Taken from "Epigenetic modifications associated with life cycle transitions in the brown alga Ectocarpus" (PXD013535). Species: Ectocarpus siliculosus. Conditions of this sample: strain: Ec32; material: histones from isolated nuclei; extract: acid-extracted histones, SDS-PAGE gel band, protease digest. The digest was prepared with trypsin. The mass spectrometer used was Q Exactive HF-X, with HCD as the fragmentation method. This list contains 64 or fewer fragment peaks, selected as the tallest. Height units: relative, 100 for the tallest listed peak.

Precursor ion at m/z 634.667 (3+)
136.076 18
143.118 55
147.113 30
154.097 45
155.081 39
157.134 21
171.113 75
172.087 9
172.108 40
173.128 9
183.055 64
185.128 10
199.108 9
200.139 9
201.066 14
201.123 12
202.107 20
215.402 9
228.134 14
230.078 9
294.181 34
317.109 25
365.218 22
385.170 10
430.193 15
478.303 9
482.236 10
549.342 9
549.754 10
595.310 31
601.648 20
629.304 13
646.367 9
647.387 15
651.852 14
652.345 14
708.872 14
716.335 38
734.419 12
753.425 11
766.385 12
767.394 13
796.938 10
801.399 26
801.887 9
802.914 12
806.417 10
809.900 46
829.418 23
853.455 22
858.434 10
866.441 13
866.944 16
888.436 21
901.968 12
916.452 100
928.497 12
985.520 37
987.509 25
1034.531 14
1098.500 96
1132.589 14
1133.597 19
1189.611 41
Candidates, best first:
1. VAISDNLGFGGHNAALAFK (prob. 99%)
Mods: none
Monoisotopic mass: 1900.9795 Da
Bonds covered: 16 of 18
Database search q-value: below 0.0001
Species: Ectocarpus siliculosus
Observed mass: 1900.979 Da
Residues whose order the peaks leave open: G11-H12, N13-A14
Interpreted peaks: 147.113: y1 | 294.181: y2 | 365.218: y3 | 478.303: y4 | 549.342: y5 | 734.419: y7 | 928.497: y9 | 985.520: y10 | 1132.589: y11 | 1189.611: y12 | 595.310: y12++ | 651.852: y13++ | 708.872: y14++ | 766.385: y15++ | 809.900: y16++ | 866.441: y17++ | 901.968: y18++ | 601.648: y18+++ | 171.113: b2 | 143.118: a2 | 317.109: int. SDN | 430.193: int. ISDN | 866.944: y17++ 13C | 1133.597: y11 13C